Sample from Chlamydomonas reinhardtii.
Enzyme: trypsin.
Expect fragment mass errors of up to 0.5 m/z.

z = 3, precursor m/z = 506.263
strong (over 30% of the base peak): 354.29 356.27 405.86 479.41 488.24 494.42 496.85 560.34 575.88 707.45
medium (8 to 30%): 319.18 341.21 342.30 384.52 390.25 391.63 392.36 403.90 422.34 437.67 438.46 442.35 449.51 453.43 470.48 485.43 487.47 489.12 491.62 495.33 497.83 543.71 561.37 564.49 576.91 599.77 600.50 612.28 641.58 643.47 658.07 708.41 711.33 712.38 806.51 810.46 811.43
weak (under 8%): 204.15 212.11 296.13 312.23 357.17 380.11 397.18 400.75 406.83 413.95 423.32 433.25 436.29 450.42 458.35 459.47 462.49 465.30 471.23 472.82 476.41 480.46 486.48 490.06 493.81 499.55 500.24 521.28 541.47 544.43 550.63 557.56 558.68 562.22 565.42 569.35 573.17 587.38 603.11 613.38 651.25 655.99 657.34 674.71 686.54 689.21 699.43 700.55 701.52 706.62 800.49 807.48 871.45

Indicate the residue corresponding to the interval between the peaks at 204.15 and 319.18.
Spacing 115.03 -> aspartate (D), residue mass 115.03.

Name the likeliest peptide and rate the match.
DRPNEVVFGLADGK
Assignment confidence: confident
Competing matches: nothing close

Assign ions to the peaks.
204.15: y2, 319.18: y3, 390.25: y4, 560.34: y6, 707.45: y7, 354.29: y7^2+, 806.51: y8, 403.90: y8^2+, 453.43: y9^2+, 612.28: b5, 711.33: b6, 356.27: b6^2+, 810.46: b7, 405.86: b7^2+, 479.41: b8^2+, 564.49: b10^2+, 599.77: b11^2+, 657.34: b12^2+, 465.30: b4-H2O, 341.21: a3, 561.37: y6 13C, 613.38: b5 13C, 708.41: y7 13C, 712.38: b6 13C, 807.48: y8 13C, 811.43: b7 13C

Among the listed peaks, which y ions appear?
y2, y3, y4, y6, y7, y8 and y9.